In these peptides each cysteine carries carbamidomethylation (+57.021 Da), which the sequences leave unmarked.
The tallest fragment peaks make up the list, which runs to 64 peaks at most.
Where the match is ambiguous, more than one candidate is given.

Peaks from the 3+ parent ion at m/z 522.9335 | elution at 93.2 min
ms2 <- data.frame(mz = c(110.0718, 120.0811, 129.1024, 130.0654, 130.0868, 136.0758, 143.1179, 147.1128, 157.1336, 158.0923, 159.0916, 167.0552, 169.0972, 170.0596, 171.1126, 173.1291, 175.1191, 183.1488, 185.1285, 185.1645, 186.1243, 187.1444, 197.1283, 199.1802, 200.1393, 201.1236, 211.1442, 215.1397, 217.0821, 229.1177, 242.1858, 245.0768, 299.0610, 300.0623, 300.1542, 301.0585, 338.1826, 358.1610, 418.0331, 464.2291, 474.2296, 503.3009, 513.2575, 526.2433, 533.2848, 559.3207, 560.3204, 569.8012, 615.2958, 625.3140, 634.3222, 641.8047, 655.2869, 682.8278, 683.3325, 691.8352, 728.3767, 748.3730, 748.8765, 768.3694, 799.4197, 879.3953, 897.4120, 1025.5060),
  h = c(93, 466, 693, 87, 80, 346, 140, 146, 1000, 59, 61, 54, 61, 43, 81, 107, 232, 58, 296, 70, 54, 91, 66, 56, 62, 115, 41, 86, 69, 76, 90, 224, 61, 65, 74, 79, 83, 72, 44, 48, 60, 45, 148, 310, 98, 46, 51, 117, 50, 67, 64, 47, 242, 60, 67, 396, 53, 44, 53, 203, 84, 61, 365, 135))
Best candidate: ALDELKEIEGMYR (99%)
Calculated mass: 1565.7759 Da
Precursor error: +1.7 ppm
Explained intensity: 60%
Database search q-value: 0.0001
Observed mass: 1565.779 Da
Peak identities: imm. Y at 136.0758 | a2 at 157.1336 | y1-NH3 at 158.0923 | y1 at 175.1191 | b2 at 185.1285 | internal LD-CO at 201.1236 | internal DE-CO at 217.0821 | internal LD at 229.1177 | internal LK at 242.1858 | internal DE at 245.0768 | b3 at 300.1542 | y2 at 338.1826 | internal LDE at 358.1610 | y8++ at 513.2575 | y4 at 526.2433 | y9++ at 569.8012 | y10-H2O++ at 625.3140 | y10++ at 634.3222 | y5 at 655.2869 | y11-H2O++ at 682.8278 | y11-H2O++ isotope at 683.3325 | y11++ at 691.8352 | y12++ at 748.3730 | y12++ isotope at 748.8765 | y6 at 768.3694 | b7 at 799.4197 | y7-H2O at 879.3953 | y7 at 897.4120 | y8 at 1025.5060

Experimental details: Digestion: trypsin.